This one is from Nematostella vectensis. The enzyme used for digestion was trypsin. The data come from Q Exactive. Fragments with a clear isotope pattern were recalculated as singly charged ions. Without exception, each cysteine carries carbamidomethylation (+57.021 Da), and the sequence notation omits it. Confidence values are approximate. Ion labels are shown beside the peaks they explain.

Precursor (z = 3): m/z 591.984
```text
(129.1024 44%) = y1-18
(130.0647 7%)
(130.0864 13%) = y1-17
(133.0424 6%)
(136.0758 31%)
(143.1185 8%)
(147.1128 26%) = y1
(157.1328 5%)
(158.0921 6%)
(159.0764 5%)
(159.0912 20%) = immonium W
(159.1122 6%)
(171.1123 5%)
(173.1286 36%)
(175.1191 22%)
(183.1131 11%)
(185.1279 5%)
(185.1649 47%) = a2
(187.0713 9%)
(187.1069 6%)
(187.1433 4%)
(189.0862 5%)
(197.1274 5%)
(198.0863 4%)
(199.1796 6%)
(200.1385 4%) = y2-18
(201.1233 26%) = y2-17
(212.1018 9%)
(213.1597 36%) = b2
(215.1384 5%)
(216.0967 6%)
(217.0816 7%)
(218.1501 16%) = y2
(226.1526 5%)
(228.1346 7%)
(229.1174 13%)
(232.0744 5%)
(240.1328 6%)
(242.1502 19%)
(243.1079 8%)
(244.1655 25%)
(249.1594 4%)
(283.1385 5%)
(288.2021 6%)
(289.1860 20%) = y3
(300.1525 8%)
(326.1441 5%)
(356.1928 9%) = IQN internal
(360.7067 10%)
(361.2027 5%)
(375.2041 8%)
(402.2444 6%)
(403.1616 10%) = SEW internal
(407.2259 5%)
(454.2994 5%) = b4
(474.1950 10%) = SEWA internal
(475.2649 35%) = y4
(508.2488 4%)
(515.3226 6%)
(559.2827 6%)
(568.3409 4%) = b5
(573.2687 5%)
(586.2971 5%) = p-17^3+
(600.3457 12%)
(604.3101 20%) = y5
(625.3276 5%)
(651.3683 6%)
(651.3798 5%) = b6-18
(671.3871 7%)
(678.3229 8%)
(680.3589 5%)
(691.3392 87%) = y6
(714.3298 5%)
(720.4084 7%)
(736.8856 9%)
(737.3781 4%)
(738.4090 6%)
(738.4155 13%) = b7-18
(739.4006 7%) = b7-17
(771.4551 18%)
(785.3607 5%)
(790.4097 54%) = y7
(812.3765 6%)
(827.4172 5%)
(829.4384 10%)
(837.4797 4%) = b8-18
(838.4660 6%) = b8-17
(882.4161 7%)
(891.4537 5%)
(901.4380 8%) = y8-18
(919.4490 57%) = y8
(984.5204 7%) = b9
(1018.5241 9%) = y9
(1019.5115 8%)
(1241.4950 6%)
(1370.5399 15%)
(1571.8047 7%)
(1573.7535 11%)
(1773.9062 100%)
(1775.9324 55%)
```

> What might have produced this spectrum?
- LVIQNTSVEVSEWAAK: firm, 99%

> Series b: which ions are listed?
b2, b4, b5 and b9.

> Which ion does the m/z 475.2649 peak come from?
m/z 475.2649 is identified as y4, representing the last 4 residues (WAAK), charge 1+.

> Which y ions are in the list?
y1, y2, y3, y4, y5, y6, y7, y8 and y9.

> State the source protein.
Glucosamine-6-phosphate isomerase (NEMVEDRAFT_v1g180131, A7RND1), residues 3 to 18.